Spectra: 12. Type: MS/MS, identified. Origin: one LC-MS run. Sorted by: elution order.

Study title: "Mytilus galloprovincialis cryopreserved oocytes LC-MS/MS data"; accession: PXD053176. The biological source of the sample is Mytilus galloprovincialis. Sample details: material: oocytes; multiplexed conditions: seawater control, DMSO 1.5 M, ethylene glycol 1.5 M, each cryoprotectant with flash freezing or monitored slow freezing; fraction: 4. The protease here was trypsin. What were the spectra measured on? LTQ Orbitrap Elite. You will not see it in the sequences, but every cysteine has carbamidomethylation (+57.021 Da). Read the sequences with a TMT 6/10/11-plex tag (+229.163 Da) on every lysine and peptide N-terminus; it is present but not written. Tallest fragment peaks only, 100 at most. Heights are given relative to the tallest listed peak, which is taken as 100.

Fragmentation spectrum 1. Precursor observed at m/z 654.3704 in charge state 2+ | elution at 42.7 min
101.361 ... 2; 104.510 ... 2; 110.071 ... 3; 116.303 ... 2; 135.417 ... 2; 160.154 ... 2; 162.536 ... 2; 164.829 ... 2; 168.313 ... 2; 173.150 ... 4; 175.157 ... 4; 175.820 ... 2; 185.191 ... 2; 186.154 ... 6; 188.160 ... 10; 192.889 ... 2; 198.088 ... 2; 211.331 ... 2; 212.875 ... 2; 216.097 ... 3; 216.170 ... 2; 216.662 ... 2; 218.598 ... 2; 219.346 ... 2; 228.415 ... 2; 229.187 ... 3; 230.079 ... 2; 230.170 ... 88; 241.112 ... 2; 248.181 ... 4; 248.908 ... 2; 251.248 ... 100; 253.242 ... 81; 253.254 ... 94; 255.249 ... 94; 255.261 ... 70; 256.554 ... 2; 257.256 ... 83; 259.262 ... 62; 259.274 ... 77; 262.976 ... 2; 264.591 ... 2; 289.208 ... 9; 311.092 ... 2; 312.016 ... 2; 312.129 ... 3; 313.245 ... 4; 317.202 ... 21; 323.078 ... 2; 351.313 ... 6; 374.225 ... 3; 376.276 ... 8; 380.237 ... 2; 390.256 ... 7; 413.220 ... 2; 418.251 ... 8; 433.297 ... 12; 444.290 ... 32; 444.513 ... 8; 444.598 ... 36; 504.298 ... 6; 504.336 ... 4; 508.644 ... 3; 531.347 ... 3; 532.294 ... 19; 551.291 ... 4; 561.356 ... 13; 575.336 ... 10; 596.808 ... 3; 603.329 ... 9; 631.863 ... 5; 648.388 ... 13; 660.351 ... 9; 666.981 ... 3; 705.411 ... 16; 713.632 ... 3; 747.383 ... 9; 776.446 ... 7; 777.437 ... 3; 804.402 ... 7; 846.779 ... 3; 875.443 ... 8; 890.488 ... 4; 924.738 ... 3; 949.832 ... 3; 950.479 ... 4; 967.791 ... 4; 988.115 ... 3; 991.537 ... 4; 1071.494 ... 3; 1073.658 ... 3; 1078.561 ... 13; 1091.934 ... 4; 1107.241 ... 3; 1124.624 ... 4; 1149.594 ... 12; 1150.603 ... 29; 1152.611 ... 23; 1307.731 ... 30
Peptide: STNAGSGAGK
Estimated confidence: fairly confident
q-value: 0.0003
Species: Mytilus galloprovincialis
Ion assignments: 230.170 [tag ion]; 289.208 [a1]; 317.202 [b1]; 376.276 [y1]; 390.256 [a2]; 418.251 [b2]; 433.297 [y2]; 504.298 [a3]; 504.336 [y3]; 532.294 [b3]; 561.356 [y4]; 575.336 [a4]; 603.329 [b4]; 648.388 [y5]; 660.351 [b5]; 705.411 [y6]; 747.383 [b6]; 776.446 [y7]; 804.402 [b7]; 875.443 [b8]; 890.488 [y8]; 991.537 [y9]; 1307.731 [parent]

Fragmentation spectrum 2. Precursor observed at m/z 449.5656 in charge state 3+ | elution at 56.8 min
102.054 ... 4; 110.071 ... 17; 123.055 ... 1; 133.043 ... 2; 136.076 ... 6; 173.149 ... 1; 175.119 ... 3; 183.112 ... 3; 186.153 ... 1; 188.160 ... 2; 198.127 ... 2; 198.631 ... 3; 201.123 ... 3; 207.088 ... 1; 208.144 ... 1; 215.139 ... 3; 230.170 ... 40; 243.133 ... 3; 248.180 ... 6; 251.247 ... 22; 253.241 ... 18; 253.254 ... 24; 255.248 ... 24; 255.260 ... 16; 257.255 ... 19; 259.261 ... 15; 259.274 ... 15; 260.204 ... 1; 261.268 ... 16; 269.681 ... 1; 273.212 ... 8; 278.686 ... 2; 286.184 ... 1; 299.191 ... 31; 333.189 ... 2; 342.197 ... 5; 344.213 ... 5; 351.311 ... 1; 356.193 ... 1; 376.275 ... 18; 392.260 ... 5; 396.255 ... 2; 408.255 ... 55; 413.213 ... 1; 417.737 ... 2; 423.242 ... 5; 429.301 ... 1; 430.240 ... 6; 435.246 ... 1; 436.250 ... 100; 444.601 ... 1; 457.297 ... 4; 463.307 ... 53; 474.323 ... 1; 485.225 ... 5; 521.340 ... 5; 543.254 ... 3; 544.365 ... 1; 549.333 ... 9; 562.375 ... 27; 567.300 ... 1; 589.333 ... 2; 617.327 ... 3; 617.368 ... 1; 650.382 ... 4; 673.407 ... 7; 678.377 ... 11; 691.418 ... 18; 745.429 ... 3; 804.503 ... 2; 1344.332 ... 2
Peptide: NLCYHGPTR
Estimated confidence: fairly confident
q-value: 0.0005
Species: Mytilus galloprovincialis
Ion assignments: 110.071 [immonium H]; 133.043 [immonium C(cam)]; 136.076 [immonium Y]; 175.119 [y1]; 230.170 [tag ion]; 344.213 [b1]; 356.193 [y3-NH3]; 413.213 [y4-NH3]; 429.301 [a2]; 430.240 [y4]; 457.297 [b2]; 567.300 [y5]; 589.333 [a3]; 617.327 [b3]

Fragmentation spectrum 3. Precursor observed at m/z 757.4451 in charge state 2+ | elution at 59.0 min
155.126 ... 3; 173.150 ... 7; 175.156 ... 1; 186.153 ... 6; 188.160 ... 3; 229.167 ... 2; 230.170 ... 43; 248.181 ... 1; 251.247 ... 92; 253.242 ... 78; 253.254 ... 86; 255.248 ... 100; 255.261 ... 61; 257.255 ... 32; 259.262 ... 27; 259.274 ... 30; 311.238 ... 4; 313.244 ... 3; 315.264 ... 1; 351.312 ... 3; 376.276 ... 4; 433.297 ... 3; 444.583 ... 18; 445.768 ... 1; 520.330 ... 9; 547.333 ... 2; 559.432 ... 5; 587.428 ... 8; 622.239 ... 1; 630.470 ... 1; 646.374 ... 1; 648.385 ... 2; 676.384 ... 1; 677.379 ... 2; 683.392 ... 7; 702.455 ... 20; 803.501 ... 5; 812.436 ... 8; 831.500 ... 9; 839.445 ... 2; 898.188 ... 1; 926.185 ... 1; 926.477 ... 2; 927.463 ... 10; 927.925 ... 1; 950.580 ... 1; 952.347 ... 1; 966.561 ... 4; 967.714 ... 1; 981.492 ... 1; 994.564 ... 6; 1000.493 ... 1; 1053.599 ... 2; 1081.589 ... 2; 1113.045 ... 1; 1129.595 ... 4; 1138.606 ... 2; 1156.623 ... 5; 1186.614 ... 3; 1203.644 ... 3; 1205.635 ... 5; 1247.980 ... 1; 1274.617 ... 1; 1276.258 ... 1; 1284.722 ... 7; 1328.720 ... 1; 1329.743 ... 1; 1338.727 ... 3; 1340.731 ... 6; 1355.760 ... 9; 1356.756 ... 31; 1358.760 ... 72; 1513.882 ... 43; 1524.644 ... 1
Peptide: KDEYSGK
Estimated confidence: fairly confident
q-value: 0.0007
Species: Mytilus galloprovincialis
Ion assignments: 230.170 [tag ion]; 376.276 [y1]; 433.297 [y2]; 520.330 [y3]; 559.432 [a1]; 587.428 [b1]; 683.392 [y4]; 702.455 [b2]; 803.501 [a3]; 812.436 [y5]; 831.500 [b3]; 927.463 [y6]; 966.561 [a4]; 994.564 [b4]; 1053.599 [a5]; 1081.589 [b5]; 1138.606 [b6]; 1513.882 [parent]

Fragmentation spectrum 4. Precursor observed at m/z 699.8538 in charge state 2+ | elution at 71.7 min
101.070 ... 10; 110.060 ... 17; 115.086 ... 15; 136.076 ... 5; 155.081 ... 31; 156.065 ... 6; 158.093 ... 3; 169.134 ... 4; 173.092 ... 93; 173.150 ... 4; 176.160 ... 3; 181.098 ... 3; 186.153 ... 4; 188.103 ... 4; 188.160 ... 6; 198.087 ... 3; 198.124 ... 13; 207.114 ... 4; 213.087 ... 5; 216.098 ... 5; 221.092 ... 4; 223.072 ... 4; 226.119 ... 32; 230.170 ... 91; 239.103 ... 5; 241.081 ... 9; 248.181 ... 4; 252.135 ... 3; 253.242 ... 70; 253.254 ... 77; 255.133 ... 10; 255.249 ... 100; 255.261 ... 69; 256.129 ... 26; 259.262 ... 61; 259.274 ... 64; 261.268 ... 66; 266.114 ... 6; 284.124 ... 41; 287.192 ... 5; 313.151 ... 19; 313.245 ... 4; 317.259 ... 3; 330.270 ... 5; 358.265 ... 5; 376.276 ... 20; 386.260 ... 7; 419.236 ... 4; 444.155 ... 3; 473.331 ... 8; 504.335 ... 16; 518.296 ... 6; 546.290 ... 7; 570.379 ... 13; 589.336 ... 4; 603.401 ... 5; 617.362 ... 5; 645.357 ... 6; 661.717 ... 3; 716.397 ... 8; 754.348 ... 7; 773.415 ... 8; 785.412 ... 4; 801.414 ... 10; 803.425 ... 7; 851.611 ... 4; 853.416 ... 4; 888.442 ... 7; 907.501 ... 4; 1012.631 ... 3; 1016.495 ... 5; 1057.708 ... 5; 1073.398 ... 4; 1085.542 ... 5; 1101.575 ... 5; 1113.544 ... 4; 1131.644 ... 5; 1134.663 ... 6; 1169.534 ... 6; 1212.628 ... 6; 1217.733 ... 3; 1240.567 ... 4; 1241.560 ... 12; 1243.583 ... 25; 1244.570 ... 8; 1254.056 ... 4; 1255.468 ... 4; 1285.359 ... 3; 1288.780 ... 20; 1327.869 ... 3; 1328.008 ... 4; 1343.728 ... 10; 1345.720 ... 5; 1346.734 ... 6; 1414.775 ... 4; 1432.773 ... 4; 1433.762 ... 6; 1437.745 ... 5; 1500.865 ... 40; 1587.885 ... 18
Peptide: GVCVASYGNSR
Estimated confidence: fairly confident
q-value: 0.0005
Species: Mytilus galloprovincialis
Ion assignments: 136.076 [immonium Y]; 158.093 [y1-NH3]; 230.170 [tag ion]; 287.192 [b1]; 358.265 [a2]; 386.260 [b2]; 518.296 [a3]; 546.290 [b3]; 617.362 [a4]; 645.357 [b4]; 716.397 [b5]; 754.348 [y7]; 785.412 [b6-H2O]; 803.425 [b6]; 853.416 [y8]

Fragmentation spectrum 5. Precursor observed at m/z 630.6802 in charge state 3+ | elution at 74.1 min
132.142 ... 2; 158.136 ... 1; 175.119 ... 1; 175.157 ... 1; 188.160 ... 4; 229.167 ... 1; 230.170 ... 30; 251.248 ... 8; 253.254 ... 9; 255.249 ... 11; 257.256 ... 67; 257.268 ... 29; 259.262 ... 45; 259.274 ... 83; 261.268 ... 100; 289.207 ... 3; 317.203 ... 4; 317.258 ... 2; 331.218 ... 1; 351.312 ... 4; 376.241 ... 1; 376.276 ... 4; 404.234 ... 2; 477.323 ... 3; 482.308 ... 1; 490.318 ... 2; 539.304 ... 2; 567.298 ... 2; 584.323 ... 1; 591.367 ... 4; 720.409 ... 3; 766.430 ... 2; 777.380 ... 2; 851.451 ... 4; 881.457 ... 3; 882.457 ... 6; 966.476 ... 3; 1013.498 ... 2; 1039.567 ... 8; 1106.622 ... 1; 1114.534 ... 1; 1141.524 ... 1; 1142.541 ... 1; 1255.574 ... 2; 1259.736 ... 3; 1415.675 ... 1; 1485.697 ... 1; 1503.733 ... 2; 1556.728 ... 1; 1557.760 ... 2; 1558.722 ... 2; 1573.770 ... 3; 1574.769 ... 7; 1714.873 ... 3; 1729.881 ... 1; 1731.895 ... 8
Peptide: SSYKDMENTK
Estimated confidence: fairly confident
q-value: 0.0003
Species: Mytilus galloprovincialis
Ion assignments: 230.170 [tag ion]; 289.207 [a1]; 317.203 [b1]; 376.241 [a2]; 376.276 [y1]; 404.234 [b2]; 477.323 [y2]; 539.304 [a3]; 567.298 [b3]; 591.367 [y3]; 720.409 [y4]; 851.451 [y5]; 966.476 [y6]

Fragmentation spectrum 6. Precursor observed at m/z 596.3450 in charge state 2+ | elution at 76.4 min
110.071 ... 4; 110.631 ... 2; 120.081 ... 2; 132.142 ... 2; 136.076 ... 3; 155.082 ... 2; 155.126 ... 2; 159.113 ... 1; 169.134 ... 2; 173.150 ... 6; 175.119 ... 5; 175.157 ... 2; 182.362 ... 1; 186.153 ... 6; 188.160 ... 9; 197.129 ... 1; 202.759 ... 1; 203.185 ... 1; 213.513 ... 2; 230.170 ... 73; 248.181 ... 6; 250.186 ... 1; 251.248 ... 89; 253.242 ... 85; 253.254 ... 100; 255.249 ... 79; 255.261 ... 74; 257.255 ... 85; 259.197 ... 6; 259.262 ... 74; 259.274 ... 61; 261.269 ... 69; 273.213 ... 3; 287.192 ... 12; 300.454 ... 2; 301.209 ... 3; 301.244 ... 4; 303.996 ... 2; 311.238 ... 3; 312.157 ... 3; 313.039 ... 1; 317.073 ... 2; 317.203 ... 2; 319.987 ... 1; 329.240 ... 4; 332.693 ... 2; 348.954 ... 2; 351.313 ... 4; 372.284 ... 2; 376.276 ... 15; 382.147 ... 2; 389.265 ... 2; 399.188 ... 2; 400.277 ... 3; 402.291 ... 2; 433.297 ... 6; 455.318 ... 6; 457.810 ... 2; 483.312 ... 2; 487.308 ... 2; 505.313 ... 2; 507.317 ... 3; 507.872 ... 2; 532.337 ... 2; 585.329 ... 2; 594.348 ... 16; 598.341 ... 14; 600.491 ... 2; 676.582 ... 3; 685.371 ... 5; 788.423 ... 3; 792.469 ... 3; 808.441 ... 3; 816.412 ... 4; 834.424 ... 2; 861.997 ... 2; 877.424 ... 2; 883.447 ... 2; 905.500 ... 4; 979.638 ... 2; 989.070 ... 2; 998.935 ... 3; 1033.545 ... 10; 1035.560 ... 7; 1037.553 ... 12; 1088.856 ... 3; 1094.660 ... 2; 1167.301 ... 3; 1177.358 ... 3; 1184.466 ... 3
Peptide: GPVDSMK
Estimated confidence: fairly confident
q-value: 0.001
Species: Mytilus galloprovincialis
Ion assignments: 230.170 [tag ion]; 259.197 [a1]; 287.192 [b1]; 376.276 [y1]; 455.318 [a3]; 483.312 [b3]; 507.317 [y2]; 594.348 [y3]; 598.341 [b4]; 685.371 [b5]; 808.441 [y5]; 816.412 [b6]; 905.500 [y6]

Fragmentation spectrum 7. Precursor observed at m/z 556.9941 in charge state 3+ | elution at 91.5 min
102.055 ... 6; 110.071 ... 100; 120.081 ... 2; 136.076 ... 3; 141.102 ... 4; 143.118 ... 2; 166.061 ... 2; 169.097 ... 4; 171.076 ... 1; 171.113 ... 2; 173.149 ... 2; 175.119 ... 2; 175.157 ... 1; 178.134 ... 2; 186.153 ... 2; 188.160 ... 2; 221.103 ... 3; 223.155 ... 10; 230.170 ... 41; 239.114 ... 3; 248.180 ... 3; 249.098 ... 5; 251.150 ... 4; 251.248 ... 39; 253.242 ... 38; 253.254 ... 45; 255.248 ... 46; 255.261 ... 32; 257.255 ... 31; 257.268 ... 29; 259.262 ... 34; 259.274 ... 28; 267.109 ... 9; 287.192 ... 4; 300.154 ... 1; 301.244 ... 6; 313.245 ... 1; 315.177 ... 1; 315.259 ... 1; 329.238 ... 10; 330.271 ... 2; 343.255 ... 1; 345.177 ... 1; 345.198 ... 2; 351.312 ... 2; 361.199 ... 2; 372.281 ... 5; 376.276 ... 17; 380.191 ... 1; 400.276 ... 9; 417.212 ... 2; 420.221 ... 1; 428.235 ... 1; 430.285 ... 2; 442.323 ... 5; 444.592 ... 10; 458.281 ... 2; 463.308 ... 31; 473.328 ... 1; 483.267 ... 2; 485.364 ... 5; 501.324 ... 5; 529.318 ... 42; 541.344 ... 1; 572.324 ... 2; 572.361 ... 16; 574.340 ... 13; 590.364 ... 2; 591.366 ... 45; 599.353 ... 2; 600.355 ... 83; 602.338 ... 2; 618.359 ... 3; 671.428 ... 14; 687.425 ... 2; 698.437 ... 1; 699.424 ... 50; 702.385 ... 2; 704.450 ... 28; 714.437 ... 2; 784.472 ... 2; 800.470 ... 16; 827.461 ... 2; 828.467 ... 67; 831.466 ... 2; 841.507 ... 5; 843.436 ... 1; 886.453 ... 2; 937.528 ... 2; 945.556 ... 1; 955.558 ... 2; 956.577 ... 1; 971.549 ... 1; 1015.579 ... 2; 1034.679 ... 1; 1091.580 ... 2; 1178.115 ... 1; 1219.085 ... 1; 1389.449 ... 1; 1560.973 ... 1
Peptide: GLEAVEHIQSK
Estimated confidence: confident
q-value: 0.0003
Species: Mytilus galloprovincialis
Ion assignments: 102.055 [immonium E]; 110.071 [immonium H]; 143.118 [internal AV-CO]; 171.113 [internal AV]; 223.155 [y2-H2O²⁺]; 230.170 [tag ion]; 239.114 [internal EH-CO]; 249.098 [internal EH-H2O]; 251.150 [internal HI]; 267.109 [internal EH]; 287.192 [b1]; 300.154 [internal EAV]; 372.281 [a2]; 376.276 [y1]; 380.191 [internal EHI]; 400.276 [b2]; 463.308 [y2]; 483.267 [b7²⁺]; 501.324 [a3]; 529.318 [b3]; 572.361 [a4]; 574.340 [y3-NH3]; 591.366 [y3]; 600.355 [b4]; 671.428 [a5]; 687.425 [y4-NH3]; 699.424 [b5]; 704.450 [y4]; 800.470 [a6]; 828.467 [b6]; 841.507 [y5]

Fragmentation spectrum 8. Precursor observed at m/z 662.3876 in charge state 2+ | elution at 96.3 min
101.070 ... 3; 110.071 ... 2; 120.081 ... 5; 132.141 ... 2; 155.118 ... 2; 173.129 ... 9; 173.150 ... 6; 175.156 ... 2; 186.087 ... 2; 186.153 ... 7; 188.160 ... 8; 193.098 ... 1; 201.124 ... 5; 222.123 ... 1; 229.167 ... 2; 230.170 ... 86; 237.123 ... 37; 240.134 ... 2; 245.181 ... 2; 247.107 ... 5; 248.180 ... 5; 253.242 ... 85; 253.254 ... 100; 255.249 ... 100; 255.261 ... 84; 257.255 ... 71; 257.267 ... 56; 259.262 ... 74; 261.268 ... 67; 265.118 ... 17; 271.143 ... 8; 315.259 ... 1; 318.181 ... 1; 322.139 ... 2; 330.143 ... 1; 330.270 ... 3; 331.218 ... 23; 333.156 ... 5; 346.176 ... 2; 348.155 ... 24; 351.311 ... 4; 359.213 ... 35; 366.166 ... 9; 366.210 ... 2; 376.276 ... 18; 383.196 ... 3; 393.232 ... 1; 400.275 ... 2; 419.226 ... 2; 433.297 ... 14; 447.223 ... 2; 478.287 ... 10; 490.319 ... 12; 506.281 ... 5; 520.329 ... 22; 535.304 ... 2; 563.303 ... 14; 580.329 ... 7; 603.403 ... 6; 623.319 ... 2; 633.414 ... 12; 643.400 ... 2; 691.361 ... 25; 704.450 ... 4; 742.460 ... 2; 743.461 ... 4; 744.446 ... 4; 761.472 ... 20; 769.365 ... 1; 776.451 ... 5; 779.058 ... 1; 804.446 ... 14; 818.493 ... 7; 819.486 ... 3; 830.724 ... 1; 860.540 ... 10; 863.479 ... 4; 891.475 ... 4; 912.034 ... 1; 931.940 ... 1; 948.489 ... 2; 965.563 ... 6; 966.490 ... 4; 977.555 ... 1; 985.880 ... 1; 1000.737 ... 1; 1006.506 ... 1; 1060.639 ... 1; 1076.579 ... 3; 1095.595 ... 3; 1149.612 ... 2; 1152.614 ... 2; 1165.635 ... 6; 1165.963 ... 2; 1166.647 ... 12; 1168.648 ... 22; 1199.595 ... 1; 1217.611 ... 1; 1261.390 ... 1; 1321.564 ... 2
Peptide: EFGQLSGK
Estimated confidence: confident
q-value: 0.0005
Species: Mytilus galloprovincialis
Ion assignments: 101.070 [immonium Q]; 120.081 [immonium F]; 230.170 [tag ion]; 331.218 [a1]; 359.213 [b1]; 376.276 [y1]; 433.297 [y2]; 478.287 [a2]; 506.281 [b2]; 520.329 [y3]; 535.304 [a3]; 563.303 [b3]; 633.414 [y4]; 691.361 [b4]; 743.461 [y5-H2O]; 744.446 [y5-NH3]; 761.472 [y5]; 776.451 [a5]; 804.446 [b5]; 818.493 [y6]; 863.479 [a6]; 891.475 [b6]; 965.563 [y7]

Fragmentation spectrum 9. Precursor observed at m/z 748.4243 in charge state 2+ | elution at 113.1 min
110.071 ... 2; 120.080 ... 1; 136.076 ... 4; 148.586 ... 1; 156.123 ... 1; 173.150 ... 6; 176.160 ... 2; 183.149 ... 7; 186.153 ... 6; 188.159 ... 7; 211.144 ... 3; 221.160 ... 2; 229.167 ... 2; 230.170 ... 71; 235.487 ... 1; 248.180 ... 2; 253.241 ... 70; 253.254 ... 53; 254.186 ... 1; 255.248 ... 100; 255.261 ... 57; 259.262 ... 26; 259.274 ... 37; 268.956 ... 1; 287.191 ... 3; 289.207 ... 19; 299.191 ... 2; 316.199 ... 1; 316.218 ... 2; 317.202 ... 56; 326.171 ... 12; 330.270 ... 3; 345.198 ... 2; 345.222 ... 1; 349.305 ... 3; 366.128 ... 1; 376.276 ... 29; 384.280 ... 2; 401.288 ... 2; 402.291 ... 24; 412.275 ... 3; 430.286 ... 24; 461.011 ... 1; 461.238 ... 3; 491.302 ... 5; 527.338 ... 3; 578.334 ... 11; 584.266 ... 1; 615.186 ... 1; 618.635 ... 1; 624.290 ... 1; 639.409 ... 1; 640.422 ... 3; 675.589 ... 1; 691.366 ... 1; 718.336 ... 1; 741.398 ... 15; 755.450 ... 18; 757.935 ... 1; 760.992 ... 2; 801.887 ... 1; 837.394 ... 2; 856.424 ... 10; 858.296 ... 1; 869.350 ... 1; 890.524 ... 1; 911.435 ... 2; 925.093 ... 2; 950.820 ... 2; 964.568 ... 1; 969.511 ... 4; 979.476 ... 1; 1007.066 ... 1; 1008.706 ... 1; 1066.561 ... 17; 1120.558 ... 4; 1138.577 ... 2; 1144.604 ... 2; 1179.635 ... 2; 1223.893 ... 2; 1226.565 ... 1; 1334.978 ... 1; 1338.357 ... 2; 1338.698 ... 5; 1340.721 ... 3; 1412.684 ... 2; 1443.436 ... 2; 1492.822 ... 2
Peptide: SLPLDYSDK
Estimated confidence: confident
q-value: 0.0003
Species: Mytilus galloprovincialis
Ion assignments: 136.076 [immonium Y]; 230.170 [tag ion]; 289.207 [a1]; 317.202 [b1]; 326.171 [internal PLD]; 366.128 [internal DYS]; 376.276 [y1]; 402.291 [a2]; 412.275 [b2-H2O]; 430.286 [b2]; 491.302 [y2]; 527.338 [b3]; 578.334 [y3]; 640.422 [b4]; 741.398 [y4]; 755.450 [b5]; 856.424 [y5]; 969.511 [y6]; 1066.561 [y7]; 1179.635 [y8]

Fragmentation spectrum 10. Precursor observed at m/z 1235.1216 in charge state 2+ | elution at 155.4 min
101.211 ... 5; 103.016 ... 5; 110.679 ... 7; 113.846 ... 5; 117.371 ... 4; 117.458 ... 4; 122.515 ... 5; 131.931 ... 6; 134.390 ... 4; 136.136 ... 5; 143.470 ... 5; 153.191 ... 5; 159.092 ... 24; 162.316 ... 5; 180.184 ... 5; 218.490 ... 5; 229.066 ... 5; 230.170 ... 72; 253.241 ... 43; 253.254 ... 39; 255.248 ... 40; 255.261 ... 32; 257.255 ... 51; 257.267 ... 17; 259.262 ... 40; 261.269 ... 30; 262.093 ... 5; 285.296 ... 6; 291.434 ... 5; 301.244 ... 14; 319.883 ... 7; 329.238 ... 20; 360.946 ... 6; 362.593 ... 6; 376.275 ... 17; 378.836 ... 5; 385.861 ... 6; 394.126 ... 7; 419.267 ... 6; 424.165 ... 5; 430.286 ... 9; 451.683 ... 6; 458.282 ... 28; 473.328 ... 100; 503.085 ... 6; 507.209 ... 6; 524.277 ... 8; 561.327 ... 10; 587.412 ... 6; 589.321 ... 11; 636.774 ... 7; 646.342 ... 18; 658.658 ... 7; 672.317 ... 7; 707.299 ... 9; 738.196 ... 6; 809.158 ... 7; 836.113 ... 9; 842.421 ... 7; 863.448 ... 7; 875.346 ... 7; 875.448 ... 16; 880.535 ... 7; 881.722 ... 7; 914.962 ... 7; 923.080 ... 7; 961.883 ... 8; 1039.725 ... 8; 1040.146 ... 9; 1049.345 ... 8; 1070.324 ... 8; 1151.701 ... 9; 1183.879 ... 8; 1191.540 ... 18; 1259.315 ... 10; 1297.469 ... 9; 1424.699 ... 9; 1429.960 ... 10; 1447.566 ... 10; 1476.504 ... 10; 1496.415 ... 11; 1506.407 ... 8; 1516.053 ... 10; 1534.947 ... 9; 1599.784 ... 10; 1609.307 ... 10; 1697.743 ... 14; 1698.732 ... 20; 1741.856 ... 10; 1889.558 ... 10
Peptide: VEMGTQNSDIDYDWIPK
Estimated confidence: confident
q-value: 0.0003
Species: Mytilus galloprovincialis
Ion assignments: 159.092 [immonium W]; 230.170 [tag ion]; 301.244 [a1]; 329.238 [b1]; 376.275 [y1]; 394.126 [internal DYD]; 430.286 [a2]; 458.282 [b2]; 473.328 [y2]; 507.209 [internal DIDY]; 561.327 [a3]; 589.321 [b3]; 646.342 [b4]; 875.448 [b6]; 1191.540 [b9]; 1697.743 [b13]; 1698.732 [b13 isotope]

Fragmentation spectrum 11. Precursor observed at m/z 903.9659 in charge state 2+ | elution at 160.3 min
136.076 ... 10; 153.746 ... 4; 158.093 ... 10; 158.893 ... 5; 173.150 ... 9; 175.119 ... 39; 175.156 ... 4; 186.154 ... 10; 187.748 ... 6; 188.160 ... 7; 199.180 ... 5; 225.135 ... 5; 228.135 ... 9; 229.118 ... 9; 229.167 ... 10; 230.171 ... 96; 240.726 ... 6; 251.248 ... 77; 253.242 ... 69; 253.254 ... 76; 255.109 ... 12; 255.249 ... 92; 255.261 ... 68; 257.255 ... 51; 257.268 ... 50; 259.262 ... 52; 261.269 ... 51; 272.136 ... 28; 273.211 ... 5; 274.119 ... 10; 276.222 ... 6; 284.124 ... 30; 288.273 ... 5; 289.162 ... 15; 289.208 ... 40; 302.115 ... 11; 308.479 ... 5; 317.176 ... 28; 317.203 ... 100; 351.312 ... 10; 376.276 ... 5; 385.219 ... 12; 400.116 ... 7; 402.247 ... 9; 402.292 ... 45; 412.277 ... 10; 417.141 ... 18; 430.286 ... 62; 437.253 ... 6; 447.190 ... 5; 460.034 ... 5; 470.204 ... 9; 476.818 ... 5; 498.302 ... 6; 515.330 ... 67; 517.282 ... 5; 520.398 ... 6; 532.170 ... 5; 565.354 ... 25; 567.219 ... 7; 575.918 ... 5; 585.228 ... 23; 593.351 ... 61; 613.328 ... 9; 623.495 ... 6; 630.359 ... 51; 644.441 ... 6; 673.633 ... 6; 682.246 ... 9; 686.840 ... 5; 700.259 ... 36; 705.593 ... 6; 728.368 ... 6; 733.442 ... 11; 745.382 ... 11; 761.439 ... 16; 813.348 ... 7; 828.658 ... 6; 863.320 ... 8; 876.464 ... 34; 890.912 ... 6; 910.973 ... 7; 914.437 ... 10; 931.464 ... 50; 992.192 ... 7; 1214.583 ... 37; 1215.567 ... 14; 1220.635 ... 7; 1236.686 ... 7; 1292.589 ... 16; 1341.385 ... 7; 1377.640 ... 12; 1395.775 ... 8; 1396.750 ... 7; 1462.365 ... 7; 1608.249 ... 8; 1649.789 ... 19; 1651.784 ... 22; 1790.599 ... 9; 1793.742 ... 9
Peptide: ATLTDGQINM(ox)DIGGR
Estimated confidence: fairly confident
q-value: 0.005
Ion assignments: 158.093 [y1-NH3]; 175.119 [y1]; 230.171 [tag ion]; 272.136 [y3-NH3]; 273.211 [a1]; 289.162 [y3]; 385.219 [y4-NH3]; 402.247 [b2]; 515.330 [b3]; 517.282 [y5]; 1292.589 [y12]

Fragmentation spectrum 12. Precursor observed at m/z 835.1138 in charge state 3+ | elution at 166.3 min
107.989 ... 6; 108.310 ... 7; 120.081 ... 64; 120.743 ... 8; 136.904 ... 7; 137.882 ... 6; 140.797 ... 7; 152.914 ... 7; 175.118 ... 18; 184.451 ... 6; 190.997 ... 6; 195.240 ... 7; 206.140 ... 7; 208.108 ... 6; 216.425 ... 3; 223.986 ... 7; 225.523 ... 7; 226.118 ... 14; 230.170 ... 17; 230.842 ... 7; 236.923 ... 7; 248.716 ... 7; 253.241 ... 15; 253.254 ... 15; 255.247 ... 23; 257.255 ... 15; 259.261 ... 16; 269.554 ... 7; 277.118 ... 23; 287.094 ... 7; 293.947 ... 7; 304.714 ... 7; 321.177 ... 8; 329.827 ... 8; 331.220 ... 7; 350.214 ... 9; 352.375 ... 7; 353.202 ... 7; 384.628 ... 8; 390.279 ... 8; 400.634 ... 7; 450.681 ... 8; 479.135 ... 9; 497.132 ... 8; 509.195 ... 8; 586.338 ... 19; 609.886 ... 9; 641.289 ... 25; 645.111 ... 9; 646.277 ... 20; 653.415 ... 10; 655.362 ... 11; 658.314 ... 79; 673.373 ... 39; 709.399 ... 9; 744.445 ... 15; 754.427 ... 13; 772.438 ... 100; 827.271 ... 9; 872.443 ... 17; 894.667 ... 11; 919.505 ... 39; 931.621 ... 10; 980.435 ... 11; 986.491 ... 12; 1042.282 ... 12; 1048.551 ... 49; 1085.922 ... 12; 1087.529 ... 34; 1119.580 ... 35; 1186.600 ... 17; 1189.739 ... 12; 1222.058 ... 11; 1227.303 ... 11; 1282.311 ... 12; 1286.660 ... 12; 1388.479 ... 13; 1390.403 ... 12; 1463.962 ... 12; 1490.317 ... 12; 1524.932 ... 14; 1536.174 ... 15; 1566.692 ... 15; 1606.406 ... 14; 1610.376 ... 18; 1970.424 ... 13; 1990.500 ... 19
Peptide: INESVFEAVVVTNTIPQEER
Estimated confidence: confident
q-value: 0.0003
Species: Mytilus galloprovincialis
Ion assignments: 120.081 [immonium F]; 175.118 [y1]; 226.118 [internal PQ]; 230.170 [tag ion]; 277.118 [internal FE]; 586.338 [b3]; 641.289 [y5-NH3]; 655.362 [b4-H2O]; 658.314 [y5]; 673.373 [b4]; 744.445 [a5]; 754.427 [b5-H2O]; 772.438 [b5]; 872.443 [y7]; 919.505 [b6]; 986.491 [y8]; 1048.551 [b7]; 1087.529 [y9]; 1119.580 [b8]; 1186.600 [y10]